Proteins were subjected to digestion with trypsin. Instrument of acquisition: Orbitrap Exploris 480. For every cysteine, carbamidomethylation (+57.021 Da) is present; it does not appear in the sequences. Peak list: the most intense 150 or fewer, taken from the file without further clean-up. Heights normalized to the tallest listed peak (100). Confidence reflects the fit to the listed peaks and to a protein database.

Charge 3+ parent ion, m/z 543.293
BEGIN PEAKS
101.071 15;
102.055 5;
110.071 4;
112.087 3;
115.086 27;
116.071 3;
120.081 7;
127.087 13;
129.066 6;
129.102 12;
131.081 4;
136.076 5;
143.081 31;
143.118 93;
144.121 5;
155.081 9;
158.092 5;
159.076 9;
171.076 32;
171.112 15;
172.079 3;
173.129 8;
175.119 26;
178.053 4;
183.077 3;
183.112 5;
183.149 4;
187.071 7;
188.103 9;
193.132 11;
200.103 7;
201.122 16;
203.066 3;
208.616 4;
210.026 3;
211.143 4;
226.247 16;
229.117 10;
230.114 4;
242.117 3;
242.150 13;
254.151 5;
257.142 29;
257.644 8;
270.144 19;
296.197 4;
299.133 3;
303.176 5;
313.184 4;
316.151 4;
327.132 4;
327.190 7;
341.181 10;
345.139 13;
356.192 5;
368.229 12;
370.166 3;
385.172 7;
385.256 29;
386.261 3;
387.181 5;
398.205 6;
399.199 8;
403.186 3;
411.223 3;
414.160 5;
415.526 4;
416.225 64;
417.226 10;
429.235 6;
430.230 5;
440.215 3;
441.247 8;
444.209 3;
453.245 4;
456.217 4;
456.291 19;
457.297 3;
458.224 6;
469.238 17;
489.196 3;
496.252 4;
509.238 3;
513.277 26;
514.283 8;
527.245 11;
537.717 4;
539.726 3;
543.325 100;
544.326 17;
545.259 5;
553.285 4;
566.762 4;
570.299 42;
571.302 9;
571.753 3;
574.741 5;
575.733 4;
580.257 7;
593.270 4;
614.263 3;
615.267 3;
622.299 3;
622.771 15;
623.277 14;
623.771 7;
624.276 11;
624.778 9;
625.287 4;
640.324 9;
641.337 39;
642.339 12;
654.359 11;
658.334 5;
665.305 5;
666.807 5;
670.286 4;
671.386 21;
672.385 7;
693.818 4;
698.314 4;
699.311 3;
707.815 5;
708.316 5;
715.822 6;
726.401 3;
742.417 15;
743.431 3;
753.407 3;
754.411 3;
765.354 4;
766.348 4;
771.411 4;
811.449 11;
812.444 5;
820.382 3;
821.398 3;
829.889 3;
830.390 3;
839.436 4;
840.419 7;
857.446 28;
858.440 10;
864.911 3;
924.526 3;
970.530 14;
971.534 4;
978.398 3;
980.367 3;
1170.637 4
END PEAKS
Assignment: AASDISLLDAQSAPLR
Estimated probability: 99%
Modified residues: none
Share of listed intensity explained: 27%
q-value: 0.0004
Taxon: Bos taurus
Measured neutral mass: 1626.857 Da
Termini: one end was not made by the enzyme
Marked peaks: y1 at 175.12; y3 at 385.26; y3²⁺ at 193.13; y4 at 456.29; y6 at 671.39; y7 at 742.42; y8 at 857.45; y8²⁺ at 429.24; y9 at 970.53; y11 at 1170.64; b2 at 143.08; b3 at 230.11; b4 at 345.14; b5 at 458.22; b6 at 545.26; b7 at 658.33; b8 at 771.41; y1-NH3 at 158.09; y3-NH3 at 368.23; y6-NH3 at 654.36; y6-H2O²⁺ at 327.19; y8-H2O at 839.44; y8-NH3 at 840.42; b4-H2O at 327.13; b5-H2O at 440.22; b6-H2O at 527.25; b7-H2O at 640.32; b8-H2O at 753.41; a2 at 115.09; a5 at 430.23; a8 at 743.43; SDI internal at 316.15; imm(Q) at 101.07; imm(R-NH3) at 112.09; y3 13C at 386.26; y4 13C at 457.30; y6 13C at 672.39; b8-H2O 13C at 754.41; y9 13C at 971.53